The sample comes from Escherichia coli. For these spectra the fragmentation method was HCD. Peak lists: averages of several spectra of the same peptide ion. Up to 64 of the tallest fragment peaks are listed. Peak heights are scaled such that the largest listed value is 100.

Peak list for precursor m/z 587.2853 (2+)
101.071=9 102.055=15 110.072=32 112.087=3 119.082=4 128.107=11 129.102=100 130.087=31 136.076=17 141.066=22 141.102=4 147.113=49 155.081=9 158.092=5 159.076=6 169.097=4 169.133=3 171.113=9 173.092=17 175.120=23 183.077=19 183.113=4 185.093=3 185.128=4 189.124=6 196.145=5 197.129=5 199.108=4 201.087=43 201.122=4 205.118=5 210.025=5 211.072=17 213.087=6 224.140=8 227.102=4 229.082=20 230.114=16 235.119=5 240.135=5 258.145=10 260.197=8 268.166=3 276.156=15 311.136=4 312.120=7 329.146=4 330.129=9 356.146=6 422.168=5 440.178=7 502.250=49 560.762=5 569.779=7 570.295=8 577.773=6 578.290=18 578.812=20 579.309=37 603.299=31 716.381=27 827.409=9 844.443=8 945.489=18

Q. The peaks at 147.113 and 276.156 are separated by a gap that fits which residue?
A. The gap amounts to 129.043; the matching residue is glutamate (E) at residue mass 129.043.

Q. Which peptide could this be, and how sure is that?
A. [Acetyl]-GETQLTPEEK (confident, 99%)

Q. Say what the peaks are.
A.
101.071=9 [imm. Q] 102.055=15 [imm. E] 110.072=32 [n/a] 112.087=3 [n/a] 119.082=4 [n/a] 128.107=11 [n/a] 129.102=100 [y1-18] 130.087=31 [y1-17] 136.076=17 [n/a] 141.066=22 [n/a] 141.102=4 [n/a] 147.113=49 [y1] 155.081=9 [n/a] 158.092=5 [n/a] 159.076=6 [n/a] 169.097=4 [n/a] 169.133=3 [n/a] 171.113=9 [int TP-28] 173.092=17 [n/a] 175.120=23 [n/a] 183.077=19 [n/a] 183.113=4 [n/a] 185.093=3 [n/a] 185.128=4 [n/a] 189.124=6 [n/a] 196.145=5 [n/a] 197.129=5 [n/a] 199.108=4 [int TP] 201.087=43 [a2] 201.122=4 [n/a] 205.118=5 [n/a] 210.025=5 [n/a] 211.072=17 [b2-18] 213.087=6 [n/a] 224.140=8 [n/a] 227.102=4 [int PE] 229.082=20 [b2] 230.114=16 [int TQ] 235.119=5 [n/a] 240.135=5 [n/a] 258.145=10 [y2-18] 260.197=8 [n/a] 268.166=3 [n/a] 276.156=15 [y2] 311.136=4 [n/a] 312.120=7 [b3-18] 329.146=4 [n/a] 330.129=9 [b3] 356.146=6 [int PEE] 422.168=5 [n/a] 440.178=7 [b4-18] 502.250=49 [y4] 560.762=5 [n/a] 569.779=7 [n/a] 570.295=8 [n/a] 577.773=6 [n/a] 578.290=18 [n/a] 578.812=20 [n/a] 579.309=37 [n/a] 603.299=31 [y5] 716.381=27 [y6] 827.409=9 [y7-17] 844.443=8 [y7] 945.489=18 [y8]

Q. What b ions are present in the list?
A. b2 and b3.

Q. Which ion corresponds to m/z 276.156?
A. The identity of the m/z 276.156 peak is y2: the last 2 residues (EK), charge 1+.

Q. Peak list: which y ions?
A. y1, y2, y4, y5, y6, y7 and y8.

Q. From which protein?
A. DNA-directed RNA polymerase subunit beta (rpoB, P0A8V2), residues 891 to 900.